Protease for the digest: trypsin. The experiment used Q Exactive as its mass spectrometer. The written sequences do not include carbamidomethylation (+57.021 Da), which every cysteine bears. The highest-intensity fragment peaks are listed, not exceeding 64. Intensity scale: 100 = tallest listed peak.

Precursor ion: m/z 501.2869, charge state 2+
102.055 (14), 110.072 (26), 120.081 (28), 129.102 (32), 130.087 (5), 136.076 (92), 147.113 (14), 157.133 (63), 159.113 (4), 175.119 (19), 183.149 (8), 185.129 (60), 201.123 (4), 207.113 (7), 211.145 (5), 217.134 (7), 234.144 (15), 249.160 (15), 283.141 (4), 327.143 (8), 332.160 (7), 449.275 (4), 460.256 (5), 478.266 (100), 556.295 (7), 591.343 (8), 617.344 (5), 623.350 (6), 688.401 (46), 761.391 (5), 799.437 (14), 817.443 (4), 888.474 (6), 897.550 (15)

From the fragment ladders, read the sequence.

The precursor ion (m/z 501.2869, charge 2+) has a neutral mass of 1000.559 Da.

The y ladder begins at 19.018 (water plus a proton) and is read from the C-terminus:
y1 147.113: +128.095 = K
y2 234.144: +87.031 = S
y4 478.266: +244.122 = a gap (could be F + P, or L/I + M, in either order)
y5 591.343: +113.077 = L/I
y6 688.401: +97.058 = P
y7 817.443: +129.042 = E
y8 888.474: +71.031 = A
From the end of the y ladder to the whole peptide (MH+): 113.09 = L/I

Combined: LAEPL[244.122 Da]SK. These steps give only the mass of each gap. I and L are not distinguished.

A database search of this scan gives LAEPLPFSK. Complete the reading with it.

PF accounts for the 244.122 gap (calc. 244.121).
Its calculated mass is 1000.559 Da, and the precursor gives 1000.559.

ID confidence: very strong
Ion assignments:
| m/z | ion |
|---|---|
| 147.113 | y1 |
| 234.144 | y2 |
| 478.266 | y4 |
| 591.343 | y5 |
| 688.401 | y6 |
| 817.443 | y7 |
| 888.474 | y8 |
| 185.129 | b2 |
| 129.102 | y1-H2O |
| 130.087 | y1-NH3 |
| 460.256 | y4-H2O |
| 799.437 | y7-H2O |
| 157.133 | a2 |
| 183.149 | internal PL-CO |
| 211.145 | internal PL |
| 332.160 | internal PFS |
| 102.055 | Imm-E |
| 120.081 | Imm-F |